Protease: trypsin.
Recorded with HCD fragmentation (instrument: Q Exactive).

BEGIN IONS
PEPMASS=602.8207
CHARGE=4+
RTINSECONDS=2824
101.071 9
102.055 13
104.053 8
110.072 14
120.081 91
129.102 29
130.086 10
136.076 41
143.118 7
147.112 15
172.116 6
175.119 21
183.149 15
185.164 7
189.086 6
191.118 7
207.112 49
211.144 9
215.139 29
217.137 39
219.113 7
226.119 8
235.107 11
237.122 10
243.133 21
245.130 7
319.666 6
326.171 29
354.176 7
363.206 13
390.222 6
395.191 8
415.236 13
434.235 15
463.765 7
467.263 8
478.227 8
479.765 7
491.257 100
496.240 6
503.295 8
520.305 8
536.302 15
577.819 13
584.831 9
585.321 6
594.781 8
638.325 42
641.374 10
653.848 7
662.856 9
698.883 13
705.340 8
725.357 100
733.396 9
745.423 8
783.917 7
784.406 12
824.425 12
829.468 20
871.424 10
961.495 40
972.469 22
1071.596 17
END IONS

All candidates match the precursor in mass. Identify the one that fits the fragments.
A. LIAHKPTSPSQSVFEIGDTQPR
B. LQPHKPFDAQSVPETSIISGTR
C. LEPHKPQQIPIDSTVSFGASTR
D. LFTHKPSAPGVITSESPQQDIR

LEPHKPQQIPIDSTVSFGASTR, option C. In terms of matched b and y ions, the counts are 1 for A, 1 for B, 14 for C and 2 for D.

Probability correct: 99%
Peak assignments: 101.071 imm. Q, 102.055 imm. E, 110.072 imm. H, 120.081 imm. F, 175.119 y1, 183.149 internal IP-CO, 189.086 internal ST, 207.112 internal SF-CO, 211.144 internal IP, 215.139 a2, 226.119 internal PQ, 235.107 internal SF, 243.133 b2, 319.666 y6^2, 326.171 internal PID, 354.176 y7-H2O^2, 390.222 b10^3, 434.235 y4, 467.263 internal PQQI, 491.257 y5, 536.302 b9^2, 584.831 b10^2, 638.325 y6, 641.374 b11^2, 698.883 b12^2, 725.357 y7, 733.396 b13-H2O^2, 783.917 b14-H2O^2, 784.406 b14-NH3^2, 824.425 y8, 1071.596 b9